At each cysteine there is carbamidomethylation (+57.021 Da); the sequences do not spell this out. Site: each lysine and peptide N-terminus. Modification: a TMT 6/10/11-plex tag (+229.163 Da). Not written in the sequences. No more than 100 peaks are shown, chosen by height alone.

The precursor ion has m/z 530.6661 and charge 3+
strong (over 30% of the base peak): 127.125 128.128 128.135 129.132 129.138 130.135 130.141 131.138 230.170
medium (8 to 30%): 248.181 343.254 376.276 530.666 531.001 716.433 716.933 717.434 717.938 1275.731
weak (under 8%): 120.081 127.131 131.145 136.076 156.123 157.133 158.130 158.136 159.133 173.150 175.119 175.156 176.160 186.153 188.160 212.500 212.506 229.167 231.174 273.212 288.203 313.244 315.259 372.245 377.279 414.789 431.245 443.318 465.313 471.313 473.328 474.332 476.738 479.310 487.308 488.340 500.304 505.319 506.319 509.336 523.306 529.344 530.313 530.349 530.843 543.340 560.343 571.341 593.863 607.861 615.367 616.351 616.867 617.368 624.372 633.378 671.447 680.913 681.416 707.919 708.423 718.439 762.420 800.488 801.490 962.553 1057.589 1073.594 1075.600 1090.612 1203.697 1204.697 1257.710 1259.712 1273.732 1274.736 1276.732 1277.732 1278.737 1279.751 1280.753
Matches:
1. LQKEQEK - 99%
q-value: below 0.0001
Peak annotations: 129.132 tag reporter, 128.135 tag reporter, 128.128 tag reporter, 129.138 tag reporter, 230.170 cleaved tag, 130.141 tag reporter, 131.138 tag reporter, 127.125 tag reporter, 130.135 tag reporter, 376.276 y1, 530.666 p^3+, 531.001 p^3+ iso1, 343.254 b1, 315.259 a1, 505.319 y2, 471.313 b2, 633.378 y3, 762.420 y4, 231.174 cleaved tag iso1, 487.308 y2-H2O, 479.310 b4^2+, 624.372 y6^2+, 543.340 b5^2+, 560.343 y5^2+, 127.131 tag reporter, 615.367 y3-H2O, 377.279 y1 iso1, 616.351 y3-NH3, 506.319 y2 iso1, 607.861 b6^2+, 443.318 a2, 131.145 tag reporter, 414.789 b3^2+

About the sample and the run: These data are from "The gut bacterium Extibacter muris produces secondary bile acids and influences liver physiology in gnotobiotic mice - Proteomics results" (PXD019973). The specimen is from Mus musculus. Liver lysed in urea/CHAPS buffer, desalted, TMT-10-plex labelled; nano-UPLC (C18, 150 min gradient) on Q Exactive HF; search against mouse UniProt in ProteomeDiscoverer 2.2. The sample: material: liver. Cleaved with trypsin. The measurements were made on Q Exactive HF.